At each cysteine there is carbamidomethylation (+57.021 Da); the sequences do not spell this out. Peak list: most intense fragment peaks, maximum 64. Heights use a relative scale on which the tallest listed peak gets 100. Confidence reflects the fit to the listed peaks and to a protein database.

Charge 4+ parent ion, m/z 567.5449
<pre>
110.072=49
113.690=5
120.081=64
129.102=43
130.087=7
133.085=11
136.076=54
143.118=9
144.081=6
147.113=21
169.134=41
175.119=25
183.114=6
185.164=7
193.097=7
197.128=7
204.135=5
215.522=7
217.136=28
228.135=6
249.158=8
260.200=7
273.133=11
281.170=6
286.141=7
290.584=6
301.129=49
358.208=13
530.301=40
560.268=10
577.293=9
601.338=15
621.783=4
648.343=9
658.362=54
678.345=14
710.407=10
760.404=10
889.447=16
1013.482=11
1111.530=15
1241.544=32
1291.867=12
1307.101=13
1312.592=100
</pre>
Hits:
  HYPLVDHTYDAVVVGAGGAGLR	0.90
Calculated mass: 2266.1495 Da
Mass error: +0.5 ppm
Matched intensity: 50%
Protein match: Succinate dehydrogenase [ubiquinone] flavoprotein subunit, mitochondrial (LOC550667, A0A7M7R990)
Residues: 51-72
Order taken from the database: H1-Y2, P3-D10, G17-L21
Labelled peaks: y1 = 175.119 | y6 = 530.301 | y7 = 601.338 | y8 = 658.362 | b2 = 301.129 | b10 = 1241.544 | b11 = 1312.592 | a2 = 273.133 | internal VGA = 228.135 | internal DAV = 286.141 | immonium H = 110.072 | immonium Y = 136.076

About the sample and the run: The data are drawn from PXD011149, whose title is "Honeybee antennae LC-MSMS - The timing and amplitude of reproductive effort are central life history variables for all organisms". Sample organism: Apis mellifera. The protease used was trypsin. MS used: Q Exactive.